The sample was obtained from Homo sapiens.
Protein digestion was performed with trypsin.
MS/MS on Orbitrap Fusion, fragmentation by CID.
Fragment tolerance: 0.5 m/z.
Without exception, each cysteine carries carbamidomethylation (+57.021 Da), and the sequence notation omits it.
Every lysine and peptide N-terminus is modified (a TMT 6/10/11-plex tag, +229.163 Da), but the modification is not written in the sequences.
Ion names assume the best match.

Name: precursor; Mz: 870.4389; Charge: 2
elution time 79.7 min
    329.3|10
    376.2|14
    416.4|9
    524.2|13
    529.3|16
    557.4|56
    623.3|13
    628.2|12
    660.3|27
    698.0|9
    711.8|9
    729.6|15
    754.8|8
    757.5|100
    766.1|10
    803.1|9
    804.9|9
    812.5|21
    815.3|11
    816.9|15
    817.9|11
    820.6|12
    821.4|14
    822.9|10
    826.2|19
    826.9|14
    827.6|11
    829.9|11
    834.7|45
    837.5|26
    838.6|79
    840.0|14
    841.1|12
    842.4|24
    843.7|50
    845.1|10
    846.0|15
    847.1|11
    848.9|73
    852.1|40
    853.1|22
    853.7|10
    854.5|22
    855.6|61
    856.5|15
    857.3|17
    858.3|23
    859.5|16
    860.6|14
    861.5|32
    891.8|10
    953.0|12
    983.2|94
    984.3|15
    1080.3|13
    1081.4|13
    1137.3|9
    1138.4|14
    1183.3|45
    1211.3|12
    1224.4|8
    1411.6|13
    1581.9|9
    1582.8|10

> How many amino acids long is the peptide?
It contains 13 residues.

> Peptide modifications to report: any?
No, there is none to report.

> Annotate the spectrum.
529.3,y(4)+
660.3,y(5)+
1411.6,y(12)+
329.3,b(1)+
557.4,b(3)+
757.5,b(5)+
854.5,b(6)+
861.5,precursor-H2O++

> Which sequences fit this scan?
  VLDAEPPEMPPCR, 99%

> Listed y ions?
y4, y5 and y12.

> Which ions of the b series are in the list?
b1, b3, b5 and b6.